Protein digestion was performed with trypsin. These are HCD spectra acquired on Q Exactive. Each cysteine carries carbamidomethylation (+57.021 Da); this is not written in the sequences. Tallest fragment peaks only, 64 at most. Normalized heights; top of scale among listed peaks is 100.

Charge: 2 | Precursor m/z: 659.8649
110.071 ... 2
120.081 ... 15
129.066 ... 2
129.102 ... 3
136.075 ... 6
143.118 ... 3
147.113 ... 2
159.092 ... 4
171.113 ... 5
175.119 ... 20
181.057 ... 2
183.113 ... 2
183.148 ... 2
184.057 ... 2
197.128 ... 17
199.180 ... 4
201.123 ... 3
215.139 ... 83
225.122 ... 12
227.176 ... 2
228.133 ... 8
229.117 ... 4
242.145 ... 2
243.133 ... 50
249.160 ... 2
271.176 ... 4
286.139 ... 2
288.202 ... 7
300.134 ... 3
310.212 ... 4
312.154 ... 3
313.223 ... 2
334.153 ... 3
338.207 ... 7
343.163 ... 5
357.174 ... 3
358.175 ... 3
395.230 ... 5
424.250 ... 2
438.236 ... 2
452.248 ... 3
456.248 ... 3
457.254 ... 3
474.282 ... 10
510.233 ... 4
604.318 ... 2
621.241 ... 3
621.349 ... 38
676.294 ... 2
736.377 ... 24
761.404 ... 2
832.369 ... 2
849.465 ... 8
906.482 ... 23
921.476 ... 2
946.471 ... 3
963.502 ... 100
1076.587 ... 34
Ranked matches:
  ELIGGLDFWLR (99%)
Calculated mass: 1317.7081 Da
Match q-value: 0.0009
Order taken from the database: E1-L2
Fragment annotation:
120.081: immonium F
143.118: IG-28 internal
159.092: immonium W
171.113: IG internal
175.119: y1
199.180: LI-28 internal
201.123: LD-28 internal
215.139: a2
225.122: b2-18
227.176: LI internal
228.133: IGG internal
229.117: LD internal
243.133: b2
271.176: y2-17
286.139: GLD internal
288.202: y2
334.153: FW internal
338.207: b3-18
343.163: GGLD internal
395.230: b4-18
452.248: b5-18
457.254: y3-17
474.282: y3
604.318: y4-17
621.349: y4
736.377: y5
849.465: y6
906.482: y7
946.471: y8-17
963.502: y8
1076.587: y9